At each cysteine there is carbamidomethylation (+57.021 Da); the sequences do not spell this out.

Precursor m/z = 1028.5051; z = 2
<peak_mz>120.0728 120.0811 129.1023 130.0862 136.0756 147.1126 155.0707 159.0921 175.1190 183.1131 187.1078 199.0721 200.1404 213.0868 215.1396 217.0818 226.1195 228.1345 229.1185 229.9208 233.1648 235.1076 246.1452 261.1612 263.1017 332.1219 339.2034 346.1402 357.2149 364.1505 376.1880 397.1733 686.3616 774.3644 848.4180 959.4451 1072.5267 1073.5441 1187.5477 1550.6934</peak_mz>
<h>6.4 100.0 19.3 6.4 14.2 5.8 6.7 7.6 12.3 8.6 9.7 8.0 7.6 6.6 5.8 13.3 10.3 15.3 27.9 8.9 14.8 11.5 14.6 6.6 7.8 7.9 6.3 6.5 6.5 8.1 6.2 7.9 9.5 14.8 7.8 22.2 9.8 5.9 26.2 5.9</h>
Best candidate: KLDTNSDGQLDFSEFLNL, probability 0.90
Theoretical neutral mass: 2054.9797 Da; Intensity explained: 65%; Bond coverage: 7 of 17; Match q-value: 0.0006; Protein's organism: Homo sapiens; Precursor neutral mass: 2054.996 Da; Termini: one end was not made by the enzyme; Residues the ladder does not order: K1-D3, T4-D7, G8-Q9, F12-E14, F15-L16, N17-L18
Interpreted peaks: 120.0811 (imm. F); 199.0721 (DT-H2O internal); 217.0818 (DT internal); 228.1345 (y2-H2O); 229.1185 (y2-NH3); 233.1648 (FL-CO internal); 235.1076 (FS internal); 246.1452 (y2); 261.1612 (FL internal); 263.1017 (DF internal); 339.2034 (b3-H2O); 346.1402 (FSE-H2O internal); 357.2149 (b3); 364.1505 (FSE internal); 376.1880 (LDF internal); 774.3644 (b7); 959.4451 (b9); 1072.5267 (b10); 1187.5477 (b11); 1550.6934 (b14)

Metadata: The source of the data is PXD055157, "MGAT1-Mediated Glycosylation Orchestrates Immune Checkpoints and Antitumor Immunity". The sample was sourced from Homo sapiens. Experimental condition: strain: MDA-MB-468; material: cell lysate; extract: anti-Flag immunopurification, on-bead digest. The protease here was trypsin. Data were collected with HCD fragmentation on Q Exactive Plus.